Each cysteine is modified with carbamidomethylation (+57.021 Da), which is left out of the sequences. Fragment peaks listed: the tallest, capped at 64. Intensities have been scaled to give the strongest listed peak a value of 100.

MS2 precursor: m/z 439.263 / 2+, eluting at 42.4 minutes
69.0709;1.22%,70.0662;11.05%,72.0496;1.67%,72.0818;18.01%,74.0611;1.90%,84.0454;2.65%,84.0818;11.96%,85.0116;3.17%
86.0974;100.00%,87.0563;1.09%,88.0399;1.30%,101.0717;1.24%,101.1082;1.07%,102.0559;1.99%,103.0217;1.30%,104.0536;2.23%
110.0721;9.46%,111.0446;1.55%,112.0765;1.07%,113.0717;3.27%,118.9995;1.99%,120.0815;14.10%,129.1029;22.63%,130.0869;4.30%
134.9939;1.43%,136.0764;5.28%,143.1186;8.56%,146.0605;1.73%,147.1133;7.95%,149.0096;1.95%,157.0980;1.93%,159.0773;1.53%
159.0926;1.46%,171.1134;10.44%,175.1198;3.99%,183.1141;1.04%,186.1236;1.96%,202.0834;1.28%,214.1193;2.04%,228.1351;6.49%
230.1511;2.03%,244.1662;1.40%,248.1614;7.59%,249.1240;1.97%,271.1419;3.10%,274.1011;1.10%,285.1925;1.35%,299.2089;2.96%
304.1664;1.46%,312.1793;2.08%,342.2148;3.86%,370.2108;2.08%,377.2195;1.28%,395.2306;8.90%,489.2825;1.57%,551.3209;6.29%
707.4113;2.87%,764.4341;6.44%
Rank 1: LGGVGVFTK
P(correct): 99%
Formula: C41H68N10O11 | Calculated monoisotopic mass: 876.5069 Da | Explained intensity: 75% | Cleavages seen: 7 of 8 | Source protein: Porphobilinogen deaminase (HemC, Q1Q7D2) | Residues: 60-68 | Species: Kuenenia stuttgartiensis | Order taken from the database: G5-V6
Fragment assignments: 147.1133 -> y1 | 248.1614 -> y2 | 395.2306 -> y3 | 551.3209 -> y5 | 707.4113 -> y7 | 764.4341 -> y8 | 171.1134 -> b2 | 228.1351 -> b3 | 129.1029 -> y1-H2O | 130.0869 -> y1-NH3 | 230.1511 -> y2-H2O | 377.2195 -> y3-H2O | 143.1186 -> a2 | 157.0980 -> internal GV | 214.1193 -> internal GGV | 249.1240 -> internal FT | 271.1419 -> internal GGVG | 304.1664 -> internal GVF | 72.0818 -> imm. V | 74.0611 -> imm. T | 84.0818 -> imm. K-NH3 | 86.0974 -> imm. L/I | 101.1082 -> imm. K | 120.0815 -> imm. F

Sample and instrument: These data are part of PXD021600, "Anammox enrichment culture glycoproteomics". The study's record names Candidatus Kuenenia stuttgartensis and Candidatus Brocadia sapporoensis. Sample details: material: enrichment culture biomass. Cleaved with trypsin. Recorded with HCD fragmentation (instrument: Q Exactive).